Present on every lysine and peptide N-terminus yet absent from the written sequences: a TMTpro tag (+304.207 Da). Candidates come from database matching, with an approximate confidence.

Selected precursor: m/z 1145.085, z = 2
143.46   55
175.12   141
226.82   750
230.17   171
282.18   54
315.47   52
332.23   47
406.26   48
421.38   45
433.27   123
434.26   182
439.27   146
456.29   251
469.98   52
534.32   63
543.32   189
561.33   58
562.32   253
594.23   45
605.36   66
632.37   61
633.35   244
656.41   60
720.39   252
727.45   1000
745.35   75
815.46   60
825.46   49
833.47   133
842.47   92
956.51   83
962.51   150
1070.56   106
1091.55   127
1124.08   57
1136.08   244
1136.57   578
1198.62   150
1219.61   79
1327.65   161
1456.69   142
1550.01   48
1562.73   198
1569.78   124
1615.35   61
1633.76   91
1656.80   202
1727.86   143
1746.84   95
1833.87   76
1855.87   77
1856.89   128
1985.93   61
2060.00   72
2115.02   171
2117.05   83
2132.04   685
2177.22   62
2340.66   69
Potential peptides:
1. QQ[+0.9840]ASLEEQNNDALSPAIR: 80%
2. Q[+0.9840]QASLEEQNNDALSPAIR: 15%
Localization is not certain.
Measured neutral mass: 2288.155 Da
Marked peaks (top candidate): y1 at 175.12, y4 at 456.29, y5 at 543.32, y6 at 656.41, y7 at 727.45, y8 at 842.47, y9 at 956.51, y10 at 1070.56, y11 at 1198.62, y12 at 1327.65, y13 at 1456.69, y14 at 1569.78, y15 at 1656.80, y16 at 1727.86, y17 at 1856.89, b1 at 433.27, b2 at 562.32, b3 at 633.35, b4 at 720.39, b5 at 833.47, b6 at 962.51, b7 at 1091.55, b8 at 1219.61, b11 at 1562.73, b12 at 1633.76, b13 at 1746.84, b14 at 1833.87, y4-NH3 at 439.27, y8-NH3 at 825.46, b5-H2O at 815.46, a2 at 534.32, a3 at 605.36, p-H2O(2+) at 1136.08, p-NH3(2+) at 1136.57, int(PAI) at 282.18

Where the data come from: Digestion enzyme: trypsin. Source instrument: Orbitrap Fusion Lumos.